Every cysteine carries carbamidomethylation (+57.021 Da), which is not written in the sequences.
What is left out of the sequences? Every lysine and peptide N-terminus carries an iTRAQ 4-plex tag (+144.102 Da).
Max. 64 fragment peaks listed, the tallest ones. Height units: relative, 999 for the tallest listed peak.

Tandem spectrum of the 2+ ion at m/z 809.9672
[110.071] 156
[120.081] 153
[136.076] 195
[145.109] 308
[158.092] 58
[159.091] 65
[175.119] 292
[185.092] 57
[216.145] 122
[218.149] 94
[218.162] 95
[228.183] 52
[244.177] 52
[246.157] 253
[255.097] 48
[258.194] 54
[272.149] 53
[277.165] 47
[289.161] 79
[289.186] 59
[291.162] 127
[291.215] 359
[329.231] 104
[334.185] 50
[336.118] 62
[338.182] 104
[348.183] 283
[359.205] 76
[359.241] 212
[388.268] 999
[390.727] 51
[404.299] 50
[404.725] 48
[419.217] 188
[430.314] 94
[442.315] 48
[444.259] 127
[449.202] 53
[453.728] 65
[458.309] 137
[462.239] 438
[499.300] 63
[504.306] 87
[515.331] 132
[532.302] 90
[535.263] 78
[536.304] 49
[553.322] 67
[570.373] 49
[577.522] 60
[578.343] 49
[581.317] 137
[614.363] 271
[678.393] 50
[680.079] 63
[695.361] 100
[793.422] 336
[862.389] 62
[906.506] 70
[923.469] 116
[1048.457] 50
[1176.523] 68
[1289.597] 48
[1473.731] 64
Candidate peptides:
  TLVGYDLVPEPK, 0.99
Modified residues: only the fixed ones | Elemental formula: C70[13C]6H123N15[15N]2O21 | Matched intensity: 47% | Bond coverage: 10 of 11 | Protein match: Cytochrome c oxidase subunit 5A, mitochondrial (Cox5a, P12787) | Protein positions: 72-83 | Protein's organism: Mus musculus | Precursor neutral mass: 1617.920 Da | Specificity: one end was not made by the enzyme | Residues the ladder does not order: P9-E10
Peak assignments:
[110.071] 156 <?>
[120.081] 153 <?>
[136.076] 195 <Y immonium>
[145.109] 308 <intact tag>
[158.092] 58 <?>
[159.091] 65 <?>
[175.119] 292 <?>
[185.092] 57 <?>
[216.145] 122 <?>
[218.149] 94 <?>
[218.162] 95 <a1>
[228.183] 52 <?>
[244.177] 52 <?>
[246.157] 253 <b1>
[255.097] 48 <?>
[258.194] 54 <?>
[272.149] 53 <?>
[277.165] 47 <?>
[289.161] 79 <?>
[289.186] 59 <?>
[291.162] 127 <?>
[291.215] 359 <y1>
[329.231] 104 <?>
[334.185] 50 <?>
[336.118] 62 <internal-GYD>
[338.182] 104 <?>
[348.183] 283 <?>
[359.205] 76 <?>
[359.241] 212 <b2>
[388.268] 999 <y2>
[390.727] 51 <?>
[404.299] 50 <?>
[404.725] 48 <?>
[419.217] 188 <?>
[430.314] 94 <a3>
[442.315] 48 <?>
[444.259] 127 <?>
[449.202] 53 <internal-GYDL>
[453.728] 65 <?>
[458.309] 137 <b3>
[462.239] 438 <?>
[499.300] 63 <y3-H2O>
[504.306] 87 <?>
[515.331] 132 <b4>
[532.302] 90 <?>
[535.263] 78 <?>
[536.304] 49 <?>
[553.322] 67 <?>
[570.373] 49 <?>
[577.522] 60 <?>
[578.343] 49 <?>
[581.317] 137 <y9^2>
[614.363] 271 <y4>
[678.393] 50 <b5>
[680.079] 63 <?>
[695.361] 100 <?>
[793.422] 336 <b6>
[862.389] 62 <?>
[906.506] 70 <b7>
[923.469] 116 <?>
[1048.457] 50 <?>
[1176.523] 68 <?>
[1289.597] 48 <?>
[1473.731] 64 <?>

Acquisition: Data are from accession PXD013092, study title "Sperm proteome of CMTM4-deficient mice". Taxon: Mus musculus. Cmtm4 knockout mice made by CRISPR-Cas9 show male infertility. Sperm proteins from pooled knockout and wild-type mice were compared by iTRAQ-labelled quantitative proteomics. The protein sample was treated with trypsin for digestion. MS used: Q Exactive.